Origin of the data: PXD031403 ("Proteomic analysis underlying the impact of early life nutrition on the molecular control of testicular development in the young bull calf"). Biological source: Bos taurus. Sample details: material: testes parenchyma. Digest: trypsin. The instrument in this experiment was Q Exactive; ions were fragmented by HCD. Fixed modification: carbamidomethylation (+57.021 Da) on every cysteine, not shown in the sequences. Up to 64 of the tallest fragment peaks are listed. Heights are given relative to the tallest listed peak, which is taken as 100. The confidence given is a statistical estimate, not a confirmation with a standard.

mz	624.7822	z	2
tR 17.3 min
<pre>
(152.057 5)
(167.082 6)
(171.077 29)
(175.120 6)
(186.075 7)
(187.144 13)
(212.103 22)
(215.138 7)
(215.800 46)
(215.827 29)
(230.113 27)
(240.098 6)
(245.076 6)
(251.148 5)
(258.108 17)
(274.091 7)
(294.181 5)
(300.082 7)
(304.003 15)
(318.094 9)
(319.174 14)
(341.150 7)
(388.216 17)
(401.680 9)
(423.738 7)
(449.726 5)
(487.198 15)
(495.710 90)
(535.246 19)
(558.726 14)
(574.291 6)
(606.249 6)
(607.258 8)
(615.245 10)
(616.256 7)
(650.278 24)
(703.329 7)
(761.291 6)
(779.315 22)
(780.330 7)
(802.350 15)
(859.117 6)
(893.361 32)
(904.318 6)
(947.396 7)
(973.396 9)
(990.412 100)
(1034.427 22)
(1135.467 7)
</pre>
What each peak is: {"y4": 388.216, "y6 +GE": 574.291, "y7 +E": 703.329, "y9 +DE": 947.396, "y10 +S": 1034.427, "y11 +T": 1135.467, "b2 +LT": 215.138, "a2": 187.144}
Putative peptide: LTSDEEGEPSGK 90%
Modified residues: none
Calculated monoisotopic mass: 1247.5517 Da
Bond coverage: 6 of 11
Precursor neutral mass: 1247.550 Da
Stretches of unproven order: D4-E5, G7-E8, P9-K12